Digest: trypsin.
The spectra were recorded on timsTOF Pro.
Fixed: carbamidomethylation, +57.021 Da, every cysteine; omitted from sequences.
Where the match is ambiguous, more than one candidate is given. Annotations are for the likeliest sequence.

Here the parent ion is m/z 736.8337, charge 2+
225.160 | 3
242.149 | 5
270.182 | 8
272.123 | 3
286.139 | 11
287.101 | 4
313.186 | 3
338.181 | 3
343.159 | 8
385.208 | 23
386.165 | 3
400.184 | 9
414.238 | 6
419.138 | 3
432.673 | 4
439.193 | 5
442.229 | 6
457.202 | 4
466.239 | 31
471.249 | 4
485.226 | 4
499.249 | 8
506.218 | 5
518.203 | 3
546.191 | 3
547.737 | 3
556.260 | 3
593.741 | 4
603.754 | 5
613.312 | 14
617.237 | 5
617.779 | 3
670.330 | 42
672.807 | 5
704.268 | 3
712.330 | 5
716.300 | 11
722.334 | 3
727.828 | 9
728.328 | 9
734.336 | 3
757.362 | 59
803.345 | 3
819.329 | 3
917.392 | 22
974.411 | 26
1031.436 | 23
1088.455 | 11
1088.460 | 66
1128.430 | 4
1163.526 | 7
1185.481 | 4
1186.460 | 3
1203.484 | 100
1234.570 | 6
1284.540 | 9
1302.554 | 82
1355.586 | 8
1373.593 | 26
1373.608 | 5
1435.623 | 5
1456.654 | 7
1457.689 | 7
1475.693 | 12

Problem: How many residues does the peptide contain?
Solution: 14 amino acid residues.

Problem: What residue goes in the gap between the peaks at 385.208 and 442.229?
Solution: Taking the difference yields 57.021, in agreement with glycine (G), residue mass 57.021.

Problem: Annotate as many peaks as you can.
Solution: y2 +YR (338.181), y3 +Q (466.239), y4 +F (613.312), y5 +G (670.330), y6 +S (757.362), y7 +C (917.392), y8 +G (974.411), y9 +G (1031.436), y10 +G (1088.460), y11 +D (1203.484), y12 +V (1302.554), y13 +A (1373.593), b3 +VAV (270.182), b4 +D (385.208), b5 +G (442.229), b6 +G (499.249), b8 +GC (716.300), b9 +S (803.345), y11-H2O (1185.481), y11-NH3 (1186.460), y11-NH3^2+ (593.741), y12-H2O (1284.540), y13-H2O (1355.586), a5 (414.238), parent-H2O^2+ (727.828), parent-NH3^2+ (728.328), int. VDG (272.123), int. AVD (286.139), int. DGGG (287.101), int. AVDG (343.159)

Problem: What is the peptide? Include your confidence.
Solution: VAVDGGGCSGFQYR (very high)

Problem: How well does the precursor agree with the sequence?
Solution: Theory gives m/z 736.8330; the error is then +1.0 ppm.